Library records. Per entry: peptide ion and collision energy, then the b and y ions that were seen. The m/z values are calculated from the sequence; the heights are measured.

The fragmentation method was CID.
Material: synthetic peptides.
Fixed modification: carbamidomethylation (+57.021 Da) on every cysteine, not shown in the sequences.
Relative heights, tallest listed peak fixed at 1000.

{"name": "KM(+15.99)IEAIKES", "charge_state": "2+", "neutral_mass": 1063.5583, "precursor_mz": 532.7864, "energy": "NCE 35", "mass_to_charge": [235.092, 276.138, 363.187, 389.222, 415.744, 468.739, 476.271, 480.265, 518.264, 547.309, 589.301, 676.351, 702.385, 789.435, 830.480, 936.471, 959.523], "i": [71, 36, 238, 36, 36, 36, 71, 1000, 71, 60, 71, 60, 595, 131, 345, 274, 24], "label": ["y2", "b2", "y3", "b3", "b7++", "y8++", "y4", "b8++", "b4", "y5", "b5", "y6", "b6", "y7", "b7", "y8", "b8"]}

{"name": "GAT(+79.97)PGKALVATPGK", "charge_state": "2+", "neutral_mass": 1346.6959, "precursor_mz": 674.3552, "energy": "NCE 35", "mass_to_charge": [204.134, 301.187, 310.080, 402.235, 438.223, 442.782, 464.154, 471.293, 473.272, 519.819, 524.265, 572.340, 592.249, 601.302, 610.326, 645.844, 663.286, 685.424, 756.461, 776.370, 875.439, 884.556, 941.578, 946.476, 1038.631, 1047.523, 1144.576, 1201.598, 1219.645], "i": [30, 680, 100, 250, 20, 50, 40, 40, 160, 1000, 30, 170, 120, 60, 110, 150, 60, 70, 270, 90, 140, 100, 30, 180, 430, 350, 20, 40, 30], "label": ["y2", "y3", "b3", "y4", "b9++", "y9++", "b5", "y10++", "y5", "y11++", "b11++", "y6", "b6", "b13++", "y12++", "y13++", "b7", "y7", "y8", "b8", "b9", "y9", "y10", "b10", "y11", "b11", "b12", "b13", "y12"]}

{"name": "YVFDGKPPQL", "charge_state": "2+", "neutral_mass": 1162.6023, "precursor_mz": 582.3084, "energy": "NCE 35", "mass_to_charge": [263.139, 357.213, 377.708, 410.207, 451.243, 454.266, 500.777, 516.761, 525.234, 639.382, 710.351, 754.409, 901.478, 904.456, 1032.515], "i": [370, 10, 20, 70, 220, 170, 20, 170, 140, 220, 90, 240, 1000, 20, 10], "label": ["b2", "y3", "y7++", "b3", "y8++", "y4", "y9++", "b9++", "b4", "y6", "b6", "y7", "y8", "b8", "b9"]}

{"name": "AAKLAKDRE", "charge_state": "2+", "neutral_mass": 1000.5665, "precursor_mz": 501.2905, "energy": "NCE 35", "mass_to_charge": [228.152, 271.176, 304.162, 366.206, 384.261, 419.188, 427.764, 430.253, 455.298, 465.772, 547.283, 583.393, 618.321, 698.420, 731.405, 859.500], "i": [20, 80, 270, 280, 440, 230, 210, 690, 210, 220, 310, 70, 1000, 90, 730, 50], "label": ["b5++", "b3", "y2", "y6++", "b4", "y3", "b8++", "y7++", "b5", "y8++", "y4", "b6", "y5", "b7", "y6", "y7"]}

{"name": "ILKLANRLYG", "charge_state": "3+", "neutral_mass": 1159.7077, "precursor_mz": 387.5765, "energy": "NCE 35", "mass_to_charge": [227.175, 239.103, 270.199, 327.221, 347.188, 352.187, 355.270, 405.271, 461.813, 467.777, 468.354, 508.288, 524.319, 543.345, 622.331, 693.368, 806.452], "i": [80, 40, 10, 10, 10, 20, 20, 30, 130, 640, 380, 10, 1000, 180, 20, 20, 40], "label": ["b2", "y2", "b5++", "b6++", "y6++", "y3", "b3", "b7++", "b8++", "y8++", "b4", "y4", "y9++", "b9++", "y5", "y6", "y7"]}

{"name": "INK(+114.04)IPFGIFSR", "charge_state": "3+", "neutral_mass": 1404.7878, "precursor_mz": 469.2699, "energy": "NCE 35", "mass_to_charge": [205.113, 228.134, 262.151, 290.166, 292.182, 340.708, 363.700, 409.219, 412.227, 414.242, 442.753, 499.295, 522.303, 572.829, 579.325, 583.356, 589.838, 646.859, 726.393, 823.446, 827.477, 884.499], "i": [10, 80, 120, 40, 50, 30, 10, 620, 1000, 210, 210, 180, 100, 30, 490, 460, 510, 360, 100, 150, 50, 60], "label": ["y3++", "b2", "y2", "y5++", "b4++", "b5++", "y6++", "y3", "y7++", "b6++", "b7++", "b8++", "y4", "b9++", "y5", "b4", "y9++", "y10++", "y6", "y7", "b6", "b7"]}

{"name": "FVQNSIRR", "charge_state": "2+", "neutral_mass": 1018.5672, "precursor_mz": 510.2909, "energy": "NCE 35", "mass_to_charge": [175.119, 247.144, 266.172, 323.193, 331.220, 375.203, 387.222, 423.235, 436.757, 444.304, 489.246, 531.336, 576.278, 645.379, 773.438, 845.463], "i": [583, 266, 51, 51, 63, 190, 367, 13, 253, 101, 240, 101, 51, 165, 165, 1000], "label": ["y1", "b2", "y4++", "y5++", "y2", "b3", "y6++", "b7++", "y7++", "y3", "b4", "y4", "b5", "y5", "y6", "b7"]}

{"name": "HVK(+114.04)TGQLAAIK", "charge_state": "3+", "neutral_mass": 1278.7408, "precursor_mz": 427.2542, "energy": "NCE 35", "mass_to_charge": [147.113, 237.135, 240.140, 258.181, 260.197, 290.664, 319.174, 322.211, 331.234, 350.721, 383.204, 401.245, 402.271, 439.746, 475.264, 479.272, 510.783, 515.355, 522.314, 567.325, 571.848, 580.320, 637.342, 643.414, 700.435, 765.400, 801.483, 1020.559], "i": [80, 140, 40, 50, 60, 100, 80, 20, 150, 30, 670, 40, 1000, 120, 100, 70, 180, 830, 210, 110, 130, 70, 40, 140, 110, 60, 30, 20], "label": ["y1", "b2", "b3++", "y5++", "y2", "b4++", "b5++", "y6++", "y3", "y7++", "b6++", "y8++", "y4", "b7++", "b8++", "b3", "b9++", "y5", "y9++", "b10++", "y10++", "b4", "b5", "y6", "y7", "b6", "y8", "b9"]}

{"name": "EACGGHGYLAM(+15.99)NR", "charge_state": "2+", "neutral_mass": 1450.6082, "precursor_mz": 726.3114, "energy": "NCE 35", "mass_to_charge": [436.197, 489.235, 507.234, 508.716, 546.256, 612.219, 620.318, 626.271, 661.790, 669.241, 783.382, 832.304, 840.403, 945.388, 977.462, 1016.425, 1034.484, 1091.505], "i": [158, 211, 316, 53, 105, 421, 316, 474, 368, 211, 211, 211, 1000, 263, 211, 158, 105, 211], "label": ["y3", "y8++", "y4", "b10++", "y10++", "b6", "y5", "y11++", "y12++", "b7", "y6", "b8", "y7", "b9", "y8", "b10", "y9", "y10"]}

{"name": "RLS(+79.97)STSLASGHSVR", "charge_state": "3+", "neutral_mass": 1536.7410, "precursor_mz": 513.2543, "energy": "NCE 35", "mass_to_charge": [175.119, 181.113, 219.099, 249.643, 262.615, 270.192, 274.187, 278.154, 313.139, 321.670, 357.188, 361.219, 413.730, 437.191, 448.716, 457.246, 492.232, 498.278, 520.742, 524.223, 555.300, 589.272, 625.271, 632.788, 634.785, 642.332, 682.322, 691.327, 712.303, 713.369, 825.387, 826.453, 896.424, 1014.533, 1040.477], "i": [300, 10, 30, 300, 110, 140, 50, 210, 370, 410, 690, 340, 400, 80, 210, 180, 680, 1000, 60, 20, 550, 300, 310, 220, 140, 990, 100, 70, 290, 820, 290, 150, 140, 20, 20], "label": ["y1", "y3++", "b3++", "y4++", "b4++", "b2", "y2", "y5++", "b5++", "y6++", "y7++", "y3", "y8++", "b3", "b8++", "y9++", "b9++", "y4", "b10++", "b4", "y5", "b11++", "b5", "b12++", "y12++", "y6", "b13++", "y13++", "b6", "y7", "b7", "y8", "b8", "y10", "b10"]}

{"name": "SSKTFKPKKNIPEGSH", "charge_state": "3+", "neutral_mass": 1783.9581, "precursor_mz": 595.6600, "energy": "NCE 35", "mass_to_charge": [243.109, 300.130, 303.166, 377.180, 388.719, 404.214, 441.227, 452.766, 505.275, 516.814, 526.226, 551.282, 553.801, 573.835, 617.849, 630.377, 639.310, 679.377, 691.383, 741.907, 743.425, 753.353, 771.936, 776.430, 805.954, 815.452, 881.448, 904.525, 1106.595, 1259.747], "i": [20, 70, 60, 20, 20, 60, 100, 80, 40, 280, 840, 100, 260, 180, 120, 1000, 80, 140, 130, 990, 430, 190, 80, 30, 230, 690, 80, 90, 50, 20], "label": ["y2", "y3", "b3", "y7++", "b7++", "b4", "y8++", "b8++", "y9++", "b9++", "y5", "b5", "y10++", "b10++", "y11++", "b11++", "y6", "b6", "y12++", "y13++", "b13++", "y7", "b14++", "b7", "y14++", "b15++", "y8", "b8", "y10", "b11"]}

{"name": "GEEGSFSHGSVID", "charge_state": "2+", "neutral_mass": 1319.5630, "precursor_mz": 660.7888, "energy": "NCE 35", "mass_to_charge": [247.129, 316.114, 346.197, 357.674, 373.135, 444.678, 460.167, 490.251, 537.728, 567.757, 594.270, 607.236, 627.310, 632.278, 714.342, 831.327, 861.410, 888.348, 948.442, 975.380, 1005.464, 1074.449, 1134.506, 1187.533], "i": [140, 30, 20, 10, 20, 10, 20, 10, 240, 60, 1000, 30, 30, 30, 60, 30, 60, 30, 30, 130, 80, 750, 30, 20], "label": ["y2", "b3", "y3", "y7++", "b4", "b9++", "b5", "y5", "b11++", "y11++", "b12++", "b6", "y6", "y12++", "y7", "b8", "y8", "b9", "y9", "b10", "y10", "b11", "y11", "b12"]}